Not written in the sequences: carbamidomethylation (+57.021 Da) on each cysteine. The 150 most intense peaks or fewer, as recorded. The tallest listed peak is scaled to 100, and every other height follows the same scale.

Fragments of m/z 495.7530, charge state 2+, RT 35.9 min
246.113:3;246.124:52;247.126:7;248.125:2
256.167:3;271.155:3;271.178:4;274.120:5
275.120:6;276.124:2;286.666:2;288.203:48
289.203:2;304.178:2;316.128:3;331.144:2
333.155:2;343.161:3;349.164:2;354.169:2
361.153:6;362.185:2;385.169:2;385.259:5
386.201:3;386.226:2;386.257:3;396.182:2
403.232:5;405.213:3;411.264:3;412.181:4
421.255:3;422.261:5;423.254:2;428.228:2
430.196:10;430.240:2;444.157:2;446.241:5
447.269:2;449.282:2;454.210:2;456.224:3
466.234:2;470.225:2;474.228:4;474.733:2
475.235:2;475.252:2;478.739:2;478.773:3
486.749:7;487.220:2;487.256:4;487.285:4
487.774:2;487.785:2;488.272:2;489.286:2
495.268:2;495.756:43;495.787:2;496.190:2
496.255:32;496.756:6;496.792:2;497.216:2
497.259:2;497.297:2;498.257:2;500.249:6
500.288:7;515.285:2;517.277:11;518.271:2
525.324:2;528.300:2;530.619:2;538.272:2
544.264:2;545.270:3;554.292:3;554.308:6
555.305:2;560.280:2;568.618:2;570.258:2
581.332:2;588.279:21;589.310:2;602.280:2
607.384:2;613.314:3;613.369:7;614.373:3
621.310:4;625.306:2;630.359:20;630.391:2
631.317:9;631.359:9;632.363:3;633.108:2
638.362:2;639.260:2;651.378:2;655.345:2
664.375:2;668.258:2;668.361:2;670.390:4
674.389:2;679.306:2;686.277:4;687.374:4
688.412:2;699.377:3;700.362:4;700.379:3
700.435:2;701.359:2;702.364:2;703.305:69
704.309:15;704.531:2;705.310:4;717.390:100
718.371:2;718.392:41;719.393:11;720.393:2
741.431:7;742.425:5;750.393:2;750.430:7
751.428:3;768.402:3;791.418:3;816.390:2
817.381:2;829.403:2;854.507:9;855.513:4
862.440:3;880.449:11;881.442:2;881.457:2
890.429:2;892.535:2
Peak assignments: -
Sequence: unassigned
Neutral mass: 989.491 Da

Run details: Species sampled: Adineta vaga. Experimental condition: material: whole animal soluble protein extract. The protein sample was treated with trypsin for digestion. Instrument of acquisition: timsTOF Pro.